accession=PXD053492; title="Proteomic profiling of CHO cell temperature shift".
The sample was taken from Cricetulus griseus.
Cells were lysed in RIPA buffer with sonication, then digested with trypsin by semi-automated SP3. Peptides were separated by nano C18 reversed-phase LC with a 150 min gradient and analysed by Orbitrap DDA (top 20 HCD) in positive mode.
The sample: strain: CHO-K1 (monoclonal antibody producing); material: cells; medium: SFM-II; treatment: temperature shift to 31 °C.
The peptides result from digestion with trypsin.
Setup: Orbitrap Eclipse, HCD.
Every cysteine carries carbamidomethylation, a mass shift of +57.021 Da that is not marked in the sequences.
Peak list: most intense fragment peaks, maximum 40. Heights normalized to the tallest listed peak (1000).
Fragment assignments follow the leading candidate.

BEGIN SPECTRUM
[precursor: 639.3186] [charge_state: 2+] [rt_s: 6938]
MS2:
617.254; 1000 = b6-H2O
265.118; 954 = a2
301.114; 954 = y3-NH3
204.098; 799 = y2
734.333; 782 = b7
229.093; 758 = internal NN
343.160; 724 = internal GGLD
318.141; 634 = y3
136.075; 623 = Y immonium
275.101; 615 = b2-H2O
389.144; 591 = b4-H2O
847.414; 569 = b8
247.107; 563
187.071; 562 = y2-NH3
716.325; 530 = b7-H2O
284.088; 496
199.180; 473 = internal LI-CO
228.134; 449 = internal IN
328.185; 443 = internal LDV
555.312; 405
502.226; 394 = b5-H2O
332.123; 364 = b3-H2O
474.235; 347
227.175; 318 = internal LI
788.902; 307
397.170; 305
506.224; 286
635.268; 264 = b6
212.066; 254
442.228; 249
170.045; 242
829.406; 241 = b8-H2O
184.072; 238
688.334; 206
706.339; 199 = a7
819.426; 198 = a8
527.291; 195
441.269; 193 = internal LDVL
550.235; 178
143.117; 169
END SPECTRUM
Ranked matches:
  EYGGLDVLINNA (highly likely, 90%)
Modifications: none
Molecular formula: C56H88N14O20
Calculated monoisotopic mass: 1276.6299 Da
Precursor error: -5.7 ppm
Cleavages seen: 5 of 11
Residues whose order the peaks leave open: E1-D6, N11-A12